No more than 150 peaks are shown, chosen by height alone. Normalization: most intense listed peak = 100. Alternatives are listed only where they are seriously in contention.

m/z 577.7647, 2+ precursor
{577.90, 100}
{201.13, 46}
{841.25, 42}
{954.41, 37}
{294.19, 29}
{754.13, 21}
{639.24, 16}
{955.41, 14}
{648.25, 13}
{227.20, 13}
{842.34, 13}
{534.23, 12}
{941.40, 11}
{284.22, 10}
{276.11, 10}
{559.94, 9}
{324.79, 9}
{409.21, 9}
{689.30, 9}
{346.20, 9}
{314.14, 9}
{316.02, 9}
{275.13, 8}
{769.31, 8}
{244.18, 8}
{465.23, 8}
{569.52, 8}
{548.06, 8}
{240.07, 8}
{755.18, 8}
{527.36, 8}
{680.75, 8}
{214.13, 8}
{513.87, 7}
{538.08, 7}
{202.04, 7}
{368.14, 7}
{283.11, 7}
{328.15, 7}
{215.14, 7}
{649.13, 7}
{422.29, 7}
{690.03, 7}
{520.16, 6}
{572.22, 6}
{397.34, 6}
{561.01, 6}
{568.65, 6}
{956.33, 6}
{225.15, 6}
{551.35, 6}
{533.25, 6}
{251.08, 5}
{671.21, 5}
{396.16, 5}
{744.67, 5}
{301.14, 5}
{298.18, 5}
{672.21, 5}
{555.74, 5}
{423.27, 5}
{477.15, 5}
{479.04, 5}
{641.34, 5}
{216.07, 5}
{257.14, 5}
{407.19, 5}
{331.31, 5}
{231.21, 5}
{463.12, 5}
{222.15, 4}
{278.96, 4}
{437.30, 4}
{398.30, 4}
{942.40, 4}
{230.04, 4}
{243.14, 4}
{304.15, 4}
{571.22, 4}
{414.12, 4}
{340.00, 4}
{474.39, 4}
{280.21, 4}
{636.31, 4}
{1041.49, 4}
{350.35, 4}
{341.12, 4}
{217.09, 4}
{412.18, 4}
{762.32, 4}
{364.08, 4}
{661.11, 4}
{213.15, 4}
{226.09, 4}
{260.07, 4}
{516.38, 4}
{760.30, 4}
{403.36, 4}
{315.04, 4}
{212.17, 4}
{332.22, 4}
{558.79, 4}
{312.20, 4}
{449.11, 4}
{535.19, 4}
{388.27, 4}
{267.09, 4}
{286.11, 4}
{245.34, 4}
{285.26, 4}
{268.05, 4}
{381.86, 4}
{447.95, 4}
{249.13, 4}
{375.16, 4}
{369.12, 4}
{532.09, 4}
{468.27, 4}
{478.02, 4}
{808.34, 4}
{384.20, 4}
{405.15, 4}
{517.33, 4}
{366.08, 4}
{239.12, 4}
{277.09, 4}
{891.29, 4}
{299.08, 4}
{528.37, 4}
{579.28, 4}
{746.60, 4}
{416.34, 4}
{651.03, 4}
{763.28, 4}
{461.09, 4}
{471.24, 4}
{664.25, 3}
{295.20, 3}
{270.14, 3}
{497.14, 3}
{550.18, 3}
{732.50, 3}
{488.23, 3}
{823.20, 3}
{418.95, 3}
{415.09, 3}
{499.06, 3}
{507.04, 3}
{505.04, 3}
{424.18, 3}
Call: AELSDTEDFK
Assignment confidence: near certain
Elemental formula: C49H75N11O21
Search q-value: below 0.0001
Order not fixed by the main ion series: A1-E2, T6-E7, F9-K10
Fragment annotation: 201.13 (b2), 276.11 (y2-18), 286.11 (a3), 294.19 (y2), 314.14 (b3), 384.20 (b4-17), 409.21 (y3), 488.23 (a5), 639.24 (y5), 754.13 (y6), 755.18 (y6+i), 841.25 (y7), 842.34 (y7+i), 954.41 (y8), 955.41 (y8+i)

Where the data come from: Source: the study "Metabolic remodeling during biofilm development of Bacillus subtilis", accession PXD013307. Biological source: Bacillus subtilis subsp. subtilis NCIB 3610 = ATCC 6051 = DSM 10. Sample conditions: strain: NCIB 3610; material: pellicle biofilm cells; time: 32 h. The peptides result from digestion with trypsin. How were the ions fragmented? By HCD. Fragment m/z values are accurate only to about 0.5.